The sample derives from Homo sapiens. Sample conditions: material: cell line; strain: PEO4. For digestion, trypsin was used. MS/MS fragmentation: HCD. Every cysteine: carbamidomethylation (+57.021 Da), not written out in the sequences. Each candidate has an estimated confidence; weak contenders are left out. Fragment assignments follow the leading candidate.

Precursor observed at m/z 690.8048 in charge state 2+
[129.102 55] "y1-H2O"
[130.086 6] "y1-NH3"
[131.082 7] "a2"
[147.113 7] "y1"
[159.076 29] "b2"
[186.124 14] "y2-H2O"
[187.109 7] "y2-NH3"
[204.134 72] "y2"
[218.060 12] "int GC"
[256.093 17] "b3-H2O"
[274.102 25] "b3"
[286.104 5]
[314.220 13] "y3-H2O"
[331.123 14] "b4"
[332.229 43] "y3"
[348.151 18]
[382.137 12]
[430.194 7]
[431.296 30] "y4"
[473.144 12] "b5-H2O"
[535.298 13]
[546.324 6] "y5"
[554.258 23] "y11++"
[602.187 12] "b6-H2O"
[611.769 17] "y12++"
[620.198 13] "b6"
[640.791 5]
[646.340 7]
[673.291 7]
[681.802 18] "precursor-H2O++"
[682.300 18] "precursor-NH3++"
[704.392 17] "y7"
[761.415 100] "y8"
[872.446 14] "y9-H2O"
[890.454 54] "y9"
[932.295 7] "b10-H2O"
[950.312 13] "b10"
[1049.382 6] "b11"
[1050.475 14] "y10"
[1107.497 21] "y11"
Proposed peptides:
1. TGDGCEGGTDVKGK | 99%
Modified residues: only the fixed ones
Elemental formula: C53H89N17O24S
Monoisotopic mass: 1379.5987 Da
Precursor error: -2.6 ppm
Matched intensity: 91%
From protein: X antigen family member 2 (XAGE2, Q96GT9)
Position in protein: 78-91
Observed mass: 1379.595 Da
Residues whose order the peaks leave open: T1-G2, G8-T9